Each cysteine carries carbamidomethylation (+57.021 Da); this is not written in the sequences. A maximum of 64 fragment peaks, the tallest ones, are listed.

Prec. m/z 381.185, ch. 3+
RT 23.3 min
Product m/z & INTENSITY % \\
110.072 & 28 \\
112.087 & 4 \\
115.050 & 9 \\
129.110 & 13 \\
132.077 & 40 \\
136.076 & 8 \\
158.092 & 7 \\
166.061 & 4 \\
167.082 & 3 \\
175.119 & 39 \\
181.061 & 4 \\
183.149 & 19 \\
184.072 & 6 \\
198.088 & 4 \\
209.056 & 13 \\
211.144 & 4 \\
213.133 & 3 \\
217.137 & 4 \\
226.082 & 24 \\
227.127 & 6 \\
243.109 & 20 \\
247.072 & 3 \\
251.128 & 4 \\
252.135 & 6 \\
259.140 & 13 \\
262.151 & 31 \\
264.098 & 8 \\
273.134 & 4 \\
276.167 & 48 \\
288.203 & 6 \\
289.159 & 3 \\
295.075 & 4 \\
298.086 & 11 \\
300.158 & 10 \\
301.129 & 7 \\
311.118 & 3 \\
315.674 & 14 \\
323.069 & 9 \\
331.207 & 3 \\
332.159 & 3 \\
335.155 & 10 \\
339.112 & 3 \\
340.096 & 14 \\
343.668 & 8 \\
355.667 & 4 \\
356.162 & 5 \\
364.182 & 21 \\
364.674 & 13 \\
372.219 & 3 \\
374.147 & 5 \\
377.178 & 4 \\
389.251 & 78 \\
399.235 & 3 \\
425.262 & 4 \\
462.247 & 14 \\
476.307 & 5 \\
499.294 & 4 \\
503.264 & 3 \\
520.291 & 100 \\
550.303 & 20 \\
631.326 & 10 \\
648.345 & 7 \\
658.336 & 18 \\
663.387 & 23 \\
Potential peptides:
1. EEHASYHLR: 0.45
Observed mass: 1140.533 Da
Peak labels: 175.119 y1, 110.072 H immonium, 658.336 y5-17, 136.076 Y immonium, 158.092 y1-17, 288.203 y2, 425.262 y3, 112.087 R-17 immonium, 213.133 y3(2+)

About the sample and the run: Species of origin: Homo sapiens. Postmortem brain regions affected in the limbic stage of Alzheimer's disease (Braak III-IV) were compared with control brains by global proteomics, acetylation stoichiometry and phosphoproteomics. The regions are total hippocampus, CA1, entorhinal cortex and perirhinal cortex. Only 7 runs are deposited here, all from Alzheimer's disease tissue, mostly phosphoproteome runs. The sample: material: brain tissue, entorhinal cortex; clinical group: Alzheimer's disease (Braak stage III-IV); extract: NAS-d3 chemical acetylation, unenriched peptides (global proteome and acetylome). Protease for the digest: trypsin. The fragmentation method was HCD, and the measurements were made on Q Exactive HF.